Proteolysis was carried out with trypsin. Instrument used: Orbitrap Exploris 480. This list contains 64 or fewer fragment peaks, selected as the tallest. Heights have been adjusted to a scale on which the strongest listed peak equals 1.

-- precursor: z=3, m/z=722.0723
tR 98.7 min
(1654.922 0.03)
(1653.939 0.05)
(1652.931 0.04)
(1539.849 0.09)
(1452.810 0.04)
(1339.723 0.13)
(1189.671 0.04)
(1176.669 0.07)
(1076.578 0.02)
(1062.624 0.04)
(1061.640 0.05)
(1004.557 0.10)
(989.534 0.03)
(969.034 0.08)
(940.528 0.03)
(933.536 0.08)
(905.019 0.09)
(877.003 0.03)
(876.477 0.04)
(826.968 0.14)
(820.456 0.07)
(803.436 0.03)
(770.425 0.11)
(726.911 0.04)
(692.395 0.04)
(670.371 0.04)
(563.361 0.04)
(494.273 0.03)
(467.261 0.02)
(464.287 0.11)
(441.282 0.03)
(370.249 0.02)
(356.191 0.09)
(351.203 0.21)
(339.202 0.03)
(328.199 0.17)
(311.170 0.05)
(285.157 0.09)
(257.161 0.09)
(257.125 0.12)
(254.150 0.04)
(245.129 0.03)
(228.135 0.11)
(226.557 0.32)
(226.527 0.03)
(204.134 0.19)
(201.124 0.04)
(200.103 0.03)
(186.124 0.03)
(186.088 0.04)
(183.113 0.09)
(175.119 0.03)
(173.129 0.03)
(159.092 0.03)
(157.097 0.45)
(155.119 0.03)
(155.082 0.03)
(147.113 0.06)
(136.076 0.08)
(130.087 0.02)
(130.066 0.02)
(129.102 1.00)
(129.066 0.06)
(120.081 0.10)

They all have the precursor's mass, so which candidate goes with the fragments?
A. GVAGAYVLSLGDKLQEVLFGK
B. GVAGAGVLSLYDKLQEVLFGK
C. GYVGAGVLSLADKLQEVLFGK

B fits best. Number of matched b and y ions: 18 for A, 26 for B and 10 for C.

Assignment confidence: 99%
Peak annotations: 129.102 a2, 157.097 b2, 351.203 y3, 204.134 y2, 328.199 a5, 826.968 y14++, 1339.723 y11, 257.125 int. AGAG, 228.135 b3, 770.425 y13++, 464.287 y4, 120.081 imm. F, 1004.557 y19++, 905.019 y16++, 285.157 b4, 356.191 b5, 257.161 a4, 1539.849 y13, 183.113 int. LS-H2O, 933.536 y8, 969.034 y18++, 136.076 imm. Y, 1176.669 y10, 820.456 y7, 147.113 y1, 129.066 int. AG, 1061.640 y9, 1653.939 y14 M+1, 692.395 y6, 1452.810 y12, 563.361 y5, 1652.931 y14, 670.371 y11++, 186.088 int. GAG, 201.124 int. LS, 726.911 y12++, 173.129 int. LS-CO, 940.528 y17++, 803.436 y7-NH3, 186.124 y2-H2O, 200.103 int. AGA, 494.273 b7-H2O, 130.087 y1-NH3